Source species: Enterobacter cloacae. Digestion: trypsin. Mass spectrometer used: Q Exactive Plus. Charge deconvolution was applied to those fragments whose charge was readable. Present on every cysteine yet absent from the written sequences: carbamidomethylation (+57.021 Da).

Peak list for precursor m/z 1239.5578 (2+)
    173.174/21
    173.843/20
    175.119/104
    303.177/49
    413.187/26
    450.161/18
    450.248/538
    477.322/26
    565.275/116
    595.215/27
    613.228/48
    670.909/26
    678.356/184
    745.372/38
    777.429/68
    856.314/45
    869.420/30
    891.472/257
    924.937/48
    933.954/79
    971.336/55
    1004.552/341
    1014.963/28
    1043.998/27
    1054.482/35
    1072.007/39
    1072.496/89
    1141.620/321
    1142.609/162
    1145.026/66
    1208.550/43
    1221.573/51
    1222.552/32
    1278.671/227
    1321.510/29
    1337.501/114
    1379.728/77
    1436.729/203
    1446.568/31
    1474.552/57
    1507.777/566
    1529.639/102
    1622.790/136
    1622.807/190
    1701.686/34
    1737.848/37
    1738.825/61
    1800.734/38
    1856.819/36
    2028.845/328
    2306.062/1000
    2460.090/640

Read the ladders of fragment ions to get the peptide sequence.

A neutral mass of 2477.101 Da follows from the precursor at m/z 1239.5578 with charge 2+.

y ions in order from the C-terminus, measured from water plus a proton (19.018):
y1 175.119: +156.101 = R
y2 303.177: +128.058 = Q
y3 450.248: +147.071 = F
y4 565.275: +115.027 = D
y5 678.356: +113.081 = L/I
y6 777.429: +99.073 = V
y7 891.472: +114.043 = N
y8 1004.552: +113.080 = L/I
y9 1141.620: +137.068 = H
y10 1278.671: +137.051 = H
y11 1379.728: +101.057 = T
y ion 1507.777: +128.049 = a gap consistent with Q, or A + G
y ion 1622.807: +115.030 = D
y ion 1737.848: +115.041 = D
y ion 2306.062: +568.214 = an unassigned stretch
Final y -> MH+: 172.05 = a gap consistent with D + G

Reading from the N-terminal end, the b series starts at a proton (1.007):
b ion 450.161: +449.154 = an unassigned stretch
b ion 613.228: +163.067 = Y
b ion 856.314: +243.086 = a gap consistent with D + Q, or E + N, or G + W
b ion 971.336: +115.022 = D
b ion 1337.501: +366.165 = an unassigned stretch
b ion 1474.552: +137.051 = H
b ion 1701.686: +227.134 = a gap consistent with A + R, or L/I + N, or Q + V

The complement of y 2306.062 lies 277.11 from b 450.161: a gap consistent with N + Y
The complement of y 1737.848 lies 128.04 from b 613.228: Q

From these steps alone: <172.05><277.11>YQDD<128.049>THHLNVLDFQR. L is written for L/I.

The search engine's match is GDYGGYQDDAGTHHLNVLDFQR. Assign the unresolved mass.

The gap of 172.05 is GD, calculated 172.048.
The gap of 277.11 is YGG, calculated 277.106.
The gap of 128.049 is AG, calculated 128.059.
Peptide mass: 2477.100 Da (calculated).

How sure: 0.99
Annotation:
y1 175.119
y2 303.177
b5 450.161
y3 450.248
y4 565.275
b6-H2O 595.215
b6 613.228
y5 678.356
y6 777.429
b8 856.314
y15 2+ 869.420
y7 891.472
y16-NH3 2+ 924.937
b9 971.336
y8 1004.552
y17 2+ 1014.963
y19 2+ 1072.007
y9 1141.620
y20-NH3 2+ 1145.026
y10 1278.671
b13 1337.501
y11 1379.728
y12 1436.729
a14 1446.568
b14 1474.552
y13 1507.777
y14 1622.807
b16 1701.686
y15 1737.848
b17 1800.734
b19 2028.845
y20 2306.062